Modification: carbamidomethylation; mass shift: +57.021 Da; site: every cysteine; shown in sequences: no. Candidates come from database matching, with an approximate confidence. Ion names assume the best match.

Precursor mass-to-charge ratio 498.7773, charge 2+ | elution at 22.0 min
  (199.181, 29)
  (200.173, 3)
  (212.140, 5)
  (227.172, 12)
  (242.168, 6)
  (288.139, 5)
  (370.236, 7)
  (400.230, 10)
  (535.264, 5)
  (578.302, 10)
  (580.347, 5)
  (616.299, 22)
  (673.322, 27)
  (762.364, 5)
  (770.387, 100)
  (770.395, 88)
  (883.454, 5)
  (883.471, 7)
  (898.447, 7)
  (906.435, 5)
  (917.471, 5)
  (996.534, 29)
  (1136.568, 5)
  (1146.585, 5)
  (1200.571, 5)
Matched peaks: y(4) (400.23); y(6) (616.30); y(7) (673.32); y(8) (770.39); y(9) (883.47); b(2) (227.17); a(2) (199.18)
Peptide call: ILPGSEAGPR - near certain, 99%
Modified residues: none; Molecular formula: C43H73N13O14; Share of listed intensity explained: 50%; From protein: Endoglin (Eng, Q63961)

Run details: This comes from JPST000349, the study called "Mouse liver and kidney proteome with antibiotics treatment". The sample under study is from Mus musculus. The sample: material: kidney. The protease used was trypsin. Instrument for these spectra: TripleTOF 5600.